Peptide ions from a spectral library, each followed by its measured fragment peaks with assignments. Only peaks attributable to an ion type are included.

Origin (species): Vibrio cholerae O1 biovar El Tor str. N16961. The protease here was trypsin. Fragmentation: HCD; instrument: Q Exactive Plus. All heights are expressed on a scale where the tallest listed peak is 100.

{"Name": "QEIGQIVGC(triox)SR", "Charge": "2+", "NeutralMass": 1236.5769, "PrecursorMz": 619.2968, "x": [101.071, 158.092, 175.118, 186.087, 230.113, 240.097, 241.081, 244.140, 258.107, 262.150, 299.170, 353.182, 354.164, 371.190, 410.200, 411.185, 413.143, 428.212, 452.155, 470.164, 538.258, 539.246, 556.270, 569.233, 651.343, 652.330, 669.356, 682.316, 750.412, 768.427, 807.429, 867.395], "h": [4, 3, 73, 4, 6, 9, 4, 3, 17, 100, 12, 4, 8, 7, 4, 6, 19, 5, 4, 19, 9, 10, 5, 14, 8, 8, 3, 6, 5, 2, 2, 3], "label": ["a1", "y1-NH3", "y1", "int. GQ", "a2", "b2-H2O", "b2-NH3", "y2-H2O", "b2", "y2", "int. IGQ", "b3-H2O", "b3-NH3", "b3", "b4-H2O", "b4-NH3", "y3", "b4", "y4-H2O", "y4", "b5-H2O", "b5-NH3", "b5", "y5", "b6-H2O", "b6-NH3", "b6", "y6", "b7-H2O", "b7", "b8-H2O", "y8"]}
Estimated probability: 90%